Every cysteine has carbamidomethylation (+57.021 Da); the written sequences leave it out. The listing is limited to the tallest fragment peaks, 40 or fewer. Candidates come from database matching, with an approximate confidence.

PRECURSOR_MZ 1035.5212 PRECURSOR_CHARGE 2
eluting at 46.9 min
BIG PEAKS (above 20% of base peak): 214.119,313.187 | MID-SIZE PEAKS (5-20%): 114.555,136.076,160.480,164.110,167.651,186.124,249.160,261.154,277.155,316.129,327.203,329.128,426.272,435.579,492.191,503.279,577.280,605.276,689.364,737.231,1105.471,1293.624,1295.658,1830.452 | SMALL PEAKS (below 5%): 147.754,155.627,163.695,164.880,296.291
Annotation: {"261.154": "y2+ +NK", "503.279": "y4+ +EL", "689.364": "y5+ +W", "1293.624": "y10+", "214.119": "b2+ +VN", "313.187": "b3+ +V", "426.272": "b4+ +L", "186.124": "a2+", "249.160": "LY-CO internal", "277.155": "LY internal", "316.129": "WE internal", "327.203": "NVL internal", "329.128": "PAC internal", "492.191": "PACY internal", "605.276": "PACYL internal", "136.076": "Imm-Y"}
Rank 1: VNVLYSTPACYLWELNK
P(correct): 0.90
Molecular formula: C96H144N22O27S
Precursor mass error: -0.7 ppm
Bond coverage: 7 of 16
Residues whose order the peaks leave open: V1-N2, Y5-T7, P8-L12, E14-L15, N16-K17

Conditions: The digest was prepared with trypsin. What were the spectra measured on? Q Exactive.